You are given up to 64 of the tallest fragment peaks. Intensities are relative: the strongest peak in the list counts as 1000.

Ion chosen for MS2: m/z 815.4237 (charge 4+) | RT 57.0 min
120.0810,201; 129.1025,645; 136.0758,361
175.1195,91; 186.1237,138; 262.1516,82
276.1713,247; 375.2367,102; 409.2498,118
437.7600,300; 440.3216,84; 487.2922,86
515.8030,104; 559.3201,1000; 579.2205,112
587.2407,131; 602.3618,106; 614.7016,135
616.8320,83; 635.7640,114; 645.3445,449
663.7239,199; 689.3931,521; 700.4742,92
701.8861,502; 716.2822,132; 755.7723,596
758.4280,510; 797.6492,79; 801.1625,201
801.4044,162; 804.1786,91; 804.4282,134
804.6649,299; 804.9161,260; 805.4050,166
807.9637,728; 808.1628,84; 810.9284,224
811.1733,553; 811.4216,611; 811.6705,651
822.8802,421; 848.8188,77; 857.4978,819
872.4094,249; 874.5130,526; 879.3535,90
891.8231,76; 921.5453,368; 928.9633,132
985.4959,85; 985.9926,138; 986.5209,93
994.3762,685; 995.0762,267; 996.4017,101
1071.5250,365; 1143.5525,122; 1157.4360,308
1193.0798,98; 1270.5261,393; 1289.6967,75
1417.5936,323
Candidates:
- (ac)-GTRDDEYDYLFKVVLIGDSGVGKSNLLSR 0.99
Modifications: acetylation on the N-terminus
Chemical formula: C144H228N38O48
Theoretical neutral mass: 3257.6568 Da
Matched intensity: 85%
Bond coverage: 23 of 28
Precursor neutral mass: 3257.666 Da
Stretches of unproven order: G1-D5, N25-L26
What each peak is: imm(F) = 120.0810; imm(Y) = 136.0758; y1 = 175.1195; internal-GK = 186.1237; y2 = 262.1516; internal-FK = 276.1713; y3 = 375.2367; y7++ = 409.2498; y8++ = 437.7600; internal-KVVL = 440.3216; y9++ = 487.2922; y10++ = 515.8030; y11++ = 559.3201; b9++ = 579.2205; b5 = 587.2407; y5 = 602.3618; y18+++ = 614.7016; y12++ = 616.8320; b10++ = 635.7640; y13++ = 645.3445; y19+++ = 663.7239; y6 = 689.3931; y14++ = 701.8861; b6 = 716.2822; y21+++ = 755.7723; y15++ = 758.4280; y16++ = 807.9637; precursor-H2O++++ = 810.9284; precursor-NH3++++ = 811.1733; precursor-NH3++++ iso1 = 811.4216; precursor-NH3++++ iso2 = 811.6705; b13++ = 822.8802; y17++ = 857.4978; b14++ = 872.4094; y8 = 874.5130; b7 = 879.3535; y18++ = 921.5453; b15++ = 928.9633; b16++ = 985.4959; b16++ iso1 = 985.9926; b8 = 994.3762; y19++ = 995.0762; b18++ = 1071.5250; b20++ = 1143.5525; b9 = 1157.4360; b21++ = 1193.0798; b10 = 1270.5261; y13 = 1289.6967; b11 = 1417.5936

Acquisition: Biological source: Homo sapiens. Digestion: trypsin. Fragment ions were generated by HCD.